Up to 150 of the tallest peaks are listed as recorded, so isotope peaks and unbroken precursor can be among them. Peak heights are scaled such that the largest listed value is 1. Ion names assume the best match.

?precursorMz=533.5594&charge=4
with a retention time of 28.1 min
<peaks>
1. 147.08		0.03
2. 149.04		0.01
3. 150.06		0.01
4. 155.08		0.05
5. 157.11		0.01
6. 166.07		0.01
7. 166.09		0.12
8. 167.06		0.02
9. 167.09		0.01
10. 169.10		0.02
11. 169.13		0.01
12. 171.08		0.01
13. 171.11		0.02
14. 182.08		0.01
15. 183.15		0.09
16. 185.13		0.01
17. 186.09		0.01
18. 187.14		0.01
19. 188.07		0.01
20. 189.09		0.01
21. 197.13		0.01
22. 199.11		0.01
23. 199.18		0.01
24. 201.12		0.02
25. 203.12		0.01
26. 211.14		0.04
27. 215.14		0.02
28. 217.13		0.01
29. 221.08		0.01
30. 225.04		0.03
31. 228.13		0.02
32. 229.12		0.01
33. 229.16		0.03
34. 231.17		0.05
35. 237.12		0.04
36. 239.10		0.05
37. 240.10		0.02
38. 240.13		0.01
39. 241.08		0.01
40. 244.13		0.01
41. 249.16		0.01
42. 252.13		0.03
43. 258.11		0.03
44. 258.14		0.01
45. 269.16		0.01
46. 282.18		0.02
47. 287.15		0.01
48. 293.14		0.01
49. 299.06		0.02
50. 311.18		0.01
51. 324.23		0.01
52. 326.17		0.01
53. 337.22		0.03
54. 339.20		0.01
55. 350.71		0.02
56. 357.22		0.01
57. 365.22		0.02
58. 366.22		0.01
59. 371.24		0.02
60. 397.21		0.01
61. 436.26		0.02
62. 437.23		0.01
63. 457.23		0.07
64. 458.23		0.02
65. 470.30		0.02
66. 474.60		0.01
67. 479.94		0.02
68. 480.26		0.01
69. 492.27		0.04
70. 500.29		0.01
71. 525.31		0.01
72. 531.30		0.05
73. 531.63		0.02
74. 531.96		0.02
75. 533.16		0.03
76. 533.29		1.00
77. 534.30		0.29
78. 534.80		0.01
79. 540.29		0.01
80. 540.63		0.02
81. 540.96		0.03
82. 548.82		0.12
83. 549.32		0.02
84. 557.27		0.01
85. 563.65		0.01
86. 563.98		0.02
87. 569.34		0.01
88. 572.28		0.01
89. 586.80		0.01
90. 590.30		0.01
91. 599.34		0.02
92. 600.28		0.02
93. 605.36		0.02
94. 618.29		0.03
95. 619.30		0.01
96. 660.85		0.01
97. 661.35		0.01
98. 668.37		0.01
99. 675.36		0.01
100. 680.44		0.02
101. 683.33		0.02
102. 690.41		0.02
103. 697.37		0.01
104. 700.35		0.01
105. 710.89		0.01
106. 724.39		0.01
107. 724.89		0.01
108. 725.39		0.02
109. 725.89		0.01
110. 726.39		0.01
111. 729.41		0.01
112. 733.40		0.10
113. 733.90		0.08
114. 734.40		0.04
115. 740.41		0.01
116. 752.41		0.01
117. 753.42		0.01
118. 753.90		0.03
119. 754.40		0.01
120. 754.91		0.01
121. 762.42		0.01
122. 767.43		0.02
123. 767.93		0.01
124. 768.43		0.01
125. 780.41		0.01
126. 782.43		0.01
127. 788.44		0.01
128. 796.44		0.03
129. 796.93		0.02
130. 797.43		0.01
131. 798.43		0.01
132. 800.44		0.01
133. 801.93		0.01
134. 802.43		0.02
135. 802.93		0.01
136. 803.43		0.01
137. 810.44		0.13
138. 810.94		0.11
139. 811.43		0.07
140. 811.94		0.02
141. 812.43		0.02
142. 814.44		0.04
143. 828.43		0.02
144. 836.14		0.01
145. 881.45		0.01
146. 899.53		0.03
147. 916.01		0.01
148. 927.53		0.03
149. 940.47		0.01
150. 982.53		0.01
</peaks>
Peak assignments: [(231.17, "y2"), (457.23, "b3"), (229.12, "b3++"), (683.33, "b5"), (940.47, "b7"), (733.40, "b12++"), (810.44, "b14++"), (540.63, "b14+++"), (397.21, "b6-H2O++"), (724.39, "b12-H2O++"), (724.89, "b12-NH3++"), (801.93, "b14-NH3++"), (458.23, "b3 M+1"), (540.96, "b14+++ M+1"), (733.90, "b12++ M+1"), (734.40, "b12++ M+2"), (802.43, "b14-NH3++ M+1"), (802.93, "b14-NH3++ M+2"), (803.43, "b14-NH3++ M+3"), (810.94, "b14++ M+1")]
Possible peptides: {"RWNPEKEKVQGIPGPLAVL": "fairly confident, 90%"}
Formula: C98H159N27O26 | Mass error: +6.3 ppm | Cleavages seen: 6 of 18 | From protein: Nitrate ABC transporter, integral membrane subunit (Modular protein) (nrtB, A0A0K2G9T2) | Residues: 91-109 | Stretches of unproven order: R1-N3, P4-E5, K6-E7, K8-I12, P13-G14, P15-A17, V18-L19

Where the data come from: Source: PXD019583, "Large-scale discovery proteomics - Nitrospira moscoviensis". In terms of species, the sample is from Nitrospira moscoviensis. The sample: strain: M-1; genome: NZ_CP011801.1; material: cells; medium: NOB mineral salts medium with nitrite; setting: membrane bioreactor, steady state; extract: membrane protein fraction (DDM solubilised). The peptides result from digestion with chymotrypsin. MS used: Q Exactive.